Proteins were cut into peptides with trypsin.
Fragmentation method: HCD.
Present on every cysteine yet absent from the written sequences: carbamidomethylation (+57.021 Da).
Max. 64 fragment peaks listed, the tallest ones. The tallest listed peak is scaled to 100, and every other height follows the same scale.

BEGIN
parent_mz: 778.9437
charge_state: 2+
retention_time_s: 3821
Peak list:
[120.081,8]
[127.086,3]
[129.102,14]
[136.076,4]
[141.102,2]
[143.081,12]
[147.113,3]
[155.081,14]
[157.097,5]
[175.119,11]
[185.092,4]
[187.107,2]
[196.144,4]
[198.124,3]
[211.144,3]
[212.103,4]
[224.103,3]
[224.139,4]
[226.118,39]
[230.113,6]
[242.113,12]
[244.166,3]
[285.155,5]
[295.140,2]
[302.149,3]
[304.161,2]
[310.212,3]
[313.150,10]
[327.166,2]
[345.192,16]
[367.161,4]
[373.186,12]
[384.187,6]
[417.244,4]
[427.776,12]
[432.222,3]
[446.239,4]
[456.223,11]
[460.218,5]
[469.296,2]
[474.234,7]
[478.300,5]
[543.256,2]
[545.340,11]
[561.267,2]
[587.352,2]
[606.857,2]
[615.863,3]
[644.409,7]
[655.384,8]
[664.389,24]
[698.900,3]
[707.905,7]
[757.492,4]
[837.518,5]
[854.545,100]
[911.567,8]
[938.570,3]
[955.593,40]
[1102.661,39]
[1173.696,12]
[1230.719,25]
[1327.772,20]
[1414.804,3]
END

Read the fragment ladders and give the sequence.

The neutral mass is 1555.873 Da for the 2+ precursor at m/z 778.9437.

Start at 19.018 (water plus a proton) and follow the y series from the C-terminus:
y1 175.119: +156.101 = R
y2 304.161: +129.042 = E
y3 417.244: +113.083 = L/I
y4 545.340: +128.096 = K
y5 644.409: +99.069 = V
y6 757.492: +113.083 = L/I
y7 854.545: +97.053 = P
y8 955.593: +101.048 = T
y9 1102.661: +147.068 = F
y10 1173.696: +71.035 = A
y11 1230.719: +57.023 = G
y12 1327.772: +97.053 = P
y13 1414.804: +87.032 = S
From: last y ion; to: whole peptide (MH+); difference: 142.08 = a mass that would fit A + A

b ions in order from the N-terminus, measured from a proton (1.007):
b(n) 143.081: +142.074 = a mass that would fit A + A
b(n) 230.113: +87.032 = S
b(n) 327.166: +97.053 = P
b(n) 384.187: +57.021 = G

That gives (142.074 Da)SPGAFTPLVKLER; these steps do not settle the rest. I and L are not distinguished.

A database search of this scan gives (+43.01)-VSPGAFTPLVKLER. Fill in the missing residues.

142.074: (+43.01)-V, 142.074 by calculation
Peptide mass: 1555.872 Da (calculated).

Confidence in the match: confident, 99%
Matched peaks:
ion	m/z
imm. F	120.081
internal PG-CO	127.086
b1+	143.081
internal PG	155.081
internal SP-CO	157.097
y1+	175.119
internal SP	185.092
internal PL	211.144
b2-H2O+	212.103
internal SPG-H2O	224.103
internal PGA	226.118
b2+	230.113
internal SPG	242.113
y2+	304.161
internal PLV	310.212
internal SPGA	313.150
b3+	327.166
internal PGAF	373.186
b4+	384.187
y3+	417.244
y7++	427.776
y8-H2O++	469.296
internal PGAFT	474.234
y8++	478.300
y4+	545.340
y10++	587.352
y11-H2O++	606.857
y11++	615.863
y5+	644.409
y12-H2O++	655.384
y12++	664.389
y13-H2O++	698.900
y13++	707.905
y6+	757.492
y7-NH3+	837.518
y7+	854.545
y8-NH3+	938.570
y8+	955.593
y9+	1102.661
y10+	1173.696
y11+	1230.719
y12+	1327.772
y13+	1414.804